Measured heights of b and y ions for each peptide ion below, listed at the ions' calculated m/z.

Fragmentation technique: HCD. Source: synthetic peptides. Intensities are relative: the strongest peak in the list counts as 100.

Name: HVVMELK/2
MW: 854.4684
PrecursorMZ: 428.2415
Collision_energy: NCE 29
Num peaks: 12
147.113 72 y1
237.135 100 b2
260.197 87 y2
310.178 4 y5^2
336.203 32 b3
389.239 11 y3
467.243 29 b4
520.280 18 y4
596.286 73 b5
619.348 81 y5
709.370 13 b6
718.417 45 y6

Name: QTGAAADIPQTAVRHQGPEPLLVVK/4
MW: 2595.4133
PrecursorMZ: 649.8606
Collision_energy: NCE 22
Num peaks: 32
147.113 2 y1
230.114 11 b2
246.181 2 y2
287.135 1 b3
358.172 3 b4
429.209 2 b5
447.787 1 y8^2
500.246 1 b6
540.327 2 y10^2
548.658 2 y15^3
615.273 11 b7
623.695 100 y17^3
643.657 1 b19^3
661.390 21 y18^3
668.471 3 y6
686.907 2 y12^2
699.732 39 y19^3
723.411 75 y20^3
728.357 9 b8
736.441 5 y13^2
747.090 60 y21^3
751.398 2 b22^3
759.395 1 b15^2
770.769 3 y22^3
771.959 6 y14^2
789.776 29 y23^3
817.443 1 b24^3
822.483 8 y15^2
886.513 5 y16^2
894.566 1 y8
935.039 22 y17^2
951.587 2 y9

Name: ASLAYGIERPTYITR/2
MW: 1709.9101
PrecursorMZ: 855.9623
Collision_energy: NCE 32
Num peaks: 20
175.119 100 y1
272.160 51 b3
276.167 16 y2
343.198 49 b4
453.761 96 y7^2
506.261 11 b5
552.314 13 y4
563.282 11 b6
603.336 18 y10^2
676.366 16 b7
684.867 13 y11^2
720.386 20 y12^2
750.414 78 y6
805.409 10 b8
906.516 19 y7
961.510 42 b9
1035.558 9 y8
1322.674 15 b12
1435.758 23 b13
1536.806 41 b14

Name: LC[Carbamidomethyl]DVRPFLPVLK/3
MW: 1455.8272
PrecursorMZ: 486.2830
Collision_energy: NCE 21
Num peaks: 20
147.113 5 y1
260.197 2 y2
274.122 16 b2
322.663 2 b5^2
389.149 8 b3
407.265 2 y7^2
444.723 1 b7^2
456.318 4 y4
485.316 3 y8^2
501.266 3 b8^2
534.850 30 y9^2
549.792 4 b9^2
592.364 99 y10^2
599.326 4 b10^2
655.868 1 b11^2
672.379 100 y11^2
813.523 2 y7
888.440 1 b7
1001.524 3 b8
1197.645 1 b10